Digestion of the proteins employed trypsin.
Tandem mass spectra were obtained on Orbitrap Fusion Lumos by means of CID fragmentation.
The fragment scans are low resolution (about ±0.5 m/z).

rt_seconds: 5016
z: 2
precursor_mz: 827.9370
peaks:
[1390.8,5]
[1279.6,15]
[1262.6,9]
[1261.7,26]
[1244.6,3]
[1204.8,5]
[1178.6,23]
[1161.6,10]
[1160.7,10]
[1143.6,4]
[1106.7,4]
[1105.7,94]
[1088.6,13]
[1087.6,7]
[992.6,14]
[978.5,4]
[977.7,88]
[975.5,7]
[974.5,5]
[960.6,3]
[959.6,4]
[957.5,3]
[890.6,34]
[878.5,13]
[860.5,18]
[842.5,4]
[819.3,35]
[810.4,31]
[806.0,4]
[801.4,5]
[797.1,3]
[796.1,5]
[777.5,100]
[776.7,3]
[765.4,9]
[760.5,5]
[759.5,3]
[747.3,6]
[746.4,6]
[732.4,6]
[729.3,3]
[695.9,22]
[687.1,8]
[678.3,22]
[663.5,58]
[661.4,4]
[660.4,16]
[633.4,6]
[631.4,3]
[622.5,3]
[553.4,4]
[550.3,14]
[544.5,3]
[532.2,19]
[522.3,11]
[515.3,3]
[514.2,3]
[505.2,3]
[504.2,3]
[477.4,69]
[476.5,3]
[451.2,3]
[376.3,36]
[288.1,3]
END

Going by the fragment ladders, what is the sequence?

The precursor at m/z 827.9370 with charge 2+ has a neutral mass of 1653.859 Da.

y series from the C-terminal end, starting value H2O + H+ (19.018):
y1 376.3: +357.3 = K(+229.16)
y2 477.4: +101.1 = T
y3 663.5: +186.1 = W
y4 777.5: +114.0 = N
y5 890.6: +113.1 = L/I
y6 977.7: +87.1 = S
y7 1105.7: +128.0 = Q
y8 1204.8: +99.1 = V
y 1390.8: +186.0 = maybe W, or A + D, or E + G, or S + V; order not shown
From the final y ion to the full peptide (MH+): 264.1 = maybe T + Y; order not shown

b ladder as read from the N-terminus, with a proton (1.007) as the base:
b 451.2: +450.2 = a gap of unknown composition
b 550.3: +99.1 = V
b 678.3: +128.0 = Q
b 765.4: +87.1 = S
b 878.5: +113.1 = L/I
b 992.6: +114.1 = N
b 1178.6: +186.0 = W
b 1279.6: +101.0 = T
Beyond the last b ion, up to the whole peptide (MH+, less water): 357.3 = K(+229.16)

Together the steps give <264.1><186.0>VQSLNWTK(tmt), with each open stretch written as its mass. I and L are not distinguished.

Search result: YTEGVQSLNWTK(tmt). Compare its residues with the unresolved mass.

Gap 264.1 -> YT (264.111)
Gap 186.0 -> EG (186.064)
Its calculated mass is 1653.857 Da, and the precursor gives 1653.859.

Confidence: 0.99
What each peak is:
ion	m/z
y(1)	376.3
y(2)	477.4
y(3)	663.5
y(4)	777.5
y(5)	890.6
y(6)	977.7
y(7)	1105.7
y(7)++	553.4
y(8)	1204.8
y(9)++	631.4
y(10)	1390.8
y(10)++	695.9
y(11)++	746.4
b(4)	451.2
b(5)	550.3
b(6)	678.3
b(7)	765.4
b(8)	878.5
b(9)	992.6
b(10)	1178.6
b(11)	1279.6
y(4)-H2O	759.5
y(4)-NH3	760.5
y(6)-H2O	959.6
y(7)-H2O	1087.6
y(7)-NH3	1088.6
y(10)-H2O++	687.1
b(5)-H2O	532.2
b(6)-H2O	660.4
b(7)-H2O	747.3
b(8)-H2O	860.5
b(9)-H2O	974.5
b(9)-NH3	975.5
b(10)-H2O	1160.7
a(5)	522.3
y(9) or b(11)-H2O	1261.7
prec-H2O++	819.3
y(6) isotope	978.5
y(7) isotope	1106.7